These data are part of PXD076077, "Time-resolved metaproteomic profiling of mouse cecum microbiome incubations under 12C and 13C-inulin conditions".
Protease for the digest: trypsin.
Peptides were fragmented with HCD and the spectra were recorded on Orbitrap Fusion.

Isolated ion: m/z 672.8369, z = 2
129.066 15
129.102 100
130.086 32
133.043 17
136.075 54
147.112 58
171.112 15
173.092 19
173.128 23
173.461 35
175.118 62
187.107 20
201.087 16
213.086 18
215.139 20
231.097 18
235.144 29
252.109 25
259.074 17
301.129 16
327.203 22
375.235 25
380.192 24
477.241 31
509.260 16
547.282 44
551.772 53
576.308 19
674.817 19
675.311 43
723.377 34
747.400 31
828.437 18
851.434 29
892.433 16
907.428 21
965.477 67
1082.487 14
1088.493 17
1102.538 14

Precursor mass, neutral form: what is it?
Take the m/z, subtract 1.00728, multiply what remains by 2, and you get 1343.659 Da.

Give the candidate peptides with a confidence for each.
1. LEHNQFVSTNR: high

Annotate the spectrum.
y1 = 175.12, a2 = 215.14, b3 = 380.19, y4 = 477.24, y9++ = 551.77, y5 = 576.31, y6 = 723.38, y7 = 851.43, y8 = 965.48, y9 = 1102.54

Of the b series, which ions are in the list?
b3.

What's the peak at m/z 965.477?
m/z 965.477 is labelled y8, which refers to the last 8 residues (NQFVSTNR), charge 1+.

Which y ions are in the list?
y1, y4, y5, y6, y7, y8 and y9.